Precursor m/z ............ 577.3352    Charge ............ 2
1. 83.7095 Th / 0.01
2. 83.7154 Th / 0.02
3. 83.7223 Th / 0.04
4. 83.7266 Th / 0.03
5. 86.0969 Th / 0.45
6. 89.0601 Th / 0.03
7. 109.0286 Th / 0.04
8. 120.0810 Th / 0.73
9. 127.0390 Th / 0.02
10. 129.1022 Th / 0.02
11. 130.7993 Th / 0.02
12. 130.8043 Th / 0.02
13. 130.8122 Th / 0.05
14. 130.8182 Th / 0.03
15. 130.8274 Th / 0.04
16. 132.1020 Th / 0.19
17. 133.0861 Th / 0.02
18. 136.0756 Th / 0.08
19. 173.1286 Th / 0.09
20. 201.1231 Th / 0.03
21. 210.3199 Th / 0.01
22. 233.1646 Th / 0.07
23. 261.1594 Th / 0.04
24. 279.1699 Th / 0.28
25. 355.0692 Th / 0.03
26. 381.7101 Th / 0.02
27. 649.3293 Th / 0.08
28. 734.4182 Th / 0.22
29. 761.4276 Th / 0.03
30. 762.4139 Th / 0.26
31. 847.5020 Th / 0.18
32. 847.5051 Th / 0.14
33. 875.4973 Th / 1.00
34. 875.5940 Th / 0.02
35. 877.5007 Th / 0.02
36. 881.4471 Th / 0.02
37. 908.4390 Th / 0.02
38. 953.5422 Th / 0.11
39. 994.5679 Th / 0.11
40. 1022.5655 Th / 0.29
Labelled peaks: {"132.1020": "y1", "279.1699": "y2", "953.5422": "y7", "201.1231": "b2", "649.3293": "b5", "762.4139": "b6", "381.7101": "b6++", "875.4973": "b7", "1022.5655": "b8", "261.1594": "y2-H2O", "173.1286": "a2", "734.4182": "a6", "847.5020": "a7", "994.5679": "a8", "86.0969": "L/I immonium", "120.0810": "F immonium", "136.0756": "Y immonium"}
Rank 1: SLYREILFL (99%)
Mods: none
Precursor error: +1.3 ppm
Explained intensity: 85%
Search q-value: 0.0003
Neutral mass: 1152.656 Da

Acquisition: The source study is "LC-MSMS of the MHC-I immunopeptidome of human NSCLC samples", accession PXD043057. The specimen is from Homo sapiens. The sample: material: lung tumor tissue; clinical group: non-small cell lung carcinoma; extract: MHC class I immunoprecipitation (W6/32), eluted peptides. These peptides were analyzed without prior protease digestion. Run on orbitrap.